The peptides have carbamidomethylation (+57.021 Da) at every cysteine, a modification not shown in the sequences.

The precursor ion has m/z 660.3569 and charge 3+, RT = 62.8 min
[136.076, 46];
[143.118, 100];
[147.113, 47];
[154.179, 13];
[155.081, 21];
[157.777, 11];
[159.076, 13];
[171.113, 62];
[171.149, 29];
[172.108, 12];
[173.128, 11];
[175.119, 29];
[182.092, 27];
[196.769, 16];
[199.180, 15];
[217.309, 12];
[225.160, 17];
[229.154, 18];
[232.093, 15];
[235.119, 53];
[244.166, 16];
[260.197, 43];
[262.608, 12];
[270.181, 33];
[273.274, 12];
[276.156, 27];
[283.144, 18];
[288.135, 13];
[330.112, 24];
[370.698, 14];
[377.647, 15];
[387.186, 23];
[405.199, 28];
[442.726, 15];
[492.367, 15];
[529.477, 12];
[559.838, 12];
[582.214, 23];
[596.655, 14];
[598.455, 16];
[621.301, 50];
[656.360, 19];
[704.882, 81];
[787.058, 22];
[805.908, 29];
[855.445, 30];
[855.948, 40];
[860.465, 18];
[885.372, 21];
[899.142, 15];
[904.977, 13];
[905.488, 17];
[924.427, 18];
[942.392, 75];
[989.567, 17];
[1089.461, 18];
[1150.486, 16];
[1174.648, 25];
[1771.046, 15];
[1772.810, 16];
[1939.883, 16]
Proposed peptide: GLVVSDPHWKDIVKEEK
Probability: 0.99
Modifications: none; Chemical formula: C90H143N23O27; Calculated mass: 1978.0524 Da; Mass error: -1.8 ppm; Share of listed intensity explained: 38%; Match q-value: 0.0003; From protein: Chitinase domain-containing protein 1 (chid1, A0A8C4EY49); Protein positions: 47-63; Species: Dicentrarchus labrax; Precursor neutral mass: 1978.049 Da
Peak annotations: 143.118 is a2, 704.882 is y11^2, 171.113 is b2, 147.113 is y1, 855.948 is y14^2 13C, 270.181 is b3, 855.445 is y14^2, 805.908 is y13^2, 405.199 is y3, 276.156 is y2, 1174.648 is y9, 387.186 is y3-18, 656.360 is y10^2, 860.465 is y7, 904.977 is y15^2

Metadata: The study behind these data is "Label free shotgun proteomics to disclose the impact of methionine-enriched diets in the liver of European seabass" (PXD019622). Source organism: Dicentrarchus labrax. Sample details: material: liver; time: 85 days of feeding. The digest was prepared with trypsin. These spectra were measured on Q Exactive.